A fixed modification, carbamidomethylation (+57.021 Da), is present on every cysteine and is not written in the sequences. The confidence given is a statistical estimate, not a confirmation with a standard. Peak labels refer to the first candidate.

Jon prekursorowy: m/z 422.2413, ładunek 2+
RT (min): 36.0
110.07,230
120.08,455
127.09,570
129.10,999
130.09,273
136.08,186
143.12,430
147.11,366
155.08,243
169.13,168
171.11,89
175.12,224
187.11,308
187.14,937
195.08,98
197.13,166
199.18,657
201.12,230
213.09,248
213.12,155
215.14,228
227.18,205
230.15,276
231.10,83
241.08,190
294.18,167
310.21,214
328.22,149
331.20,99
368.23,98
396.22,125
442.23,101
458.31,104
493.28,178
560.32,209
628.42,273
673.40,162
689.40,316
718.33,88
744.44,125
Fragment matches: 120.08 = imm. F; 127.09 = a2+; 129.10 = y1-H2O+; 130.09 = y1-NH3+; 147.11 = y1+; 155.08 = b2+; 294.18 = y2+; 396.22 = int. PVAGA; 493.28 = y5+; 689.40 = y7+
What it could be:
#1 GPPVAGAFK - 99%
PTMs: none
Calculated mass: 842.4650 Da
Mass error: +3.6 ppm
Intensity explained: 35%
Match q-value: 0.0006
Precursor neutral mass: 842.468 Da
Stretches of unproven order: G1-P2, P3-V4, A5-A7

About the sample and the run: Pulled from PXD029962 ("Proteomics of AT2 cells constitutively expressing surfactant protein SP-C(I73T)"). Biological source: Mus musculus. Sample conditions: strain: C57BL/6J; material: isolated lung alveolar type 2 cells; genotype: Sftpc I73T knock-in (I73T/CreERT). enzyme=trypsin. How were the spectra acquired? On Q Exactive HF, using HCD.